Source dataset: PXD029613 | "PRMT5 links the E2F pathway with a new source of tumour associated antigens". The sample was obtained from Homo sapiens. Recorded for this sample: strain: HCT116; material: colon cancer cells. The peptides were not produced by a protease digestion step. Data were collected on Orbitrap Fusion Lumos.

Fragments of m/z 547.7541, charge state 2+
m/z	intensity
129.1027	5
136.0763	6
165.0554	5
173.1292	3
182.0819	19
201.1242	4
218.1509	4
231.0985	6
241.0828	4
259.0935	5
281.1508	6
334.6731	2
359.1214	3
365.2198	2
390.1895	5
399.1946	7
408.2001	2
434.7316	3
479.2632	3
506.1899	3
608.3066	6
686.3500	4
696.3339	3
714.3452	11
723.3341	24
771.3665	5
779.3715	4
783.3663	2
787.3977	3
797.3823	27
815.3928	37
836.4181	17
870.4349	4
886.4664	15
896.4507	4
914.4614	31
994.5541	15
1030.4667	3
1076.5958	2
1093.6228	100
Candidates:
1. EEIDENFKA (almost certain, 99%)
Chemical formula: C47H71N11O19 | Calculated mass: 1093.4928 Da | Explained intensity: 18% | Cleavages seen: 6 of 8 | Protein: Calpain-1 catalytic subunit (CAPN1, P07384) | Residues: 541-549 | Organism: Homo sapiens
Peak labels: {"218.1509": "y2", "365.2198": "y3", "479.2632": "y4", "608.3066": "y5", "723.3341": "y6", "836.4181": "y7", "259.0935": "b2", "201.1242": "y2-17", "241.0828": "b2-18", "231.0985": "a2"}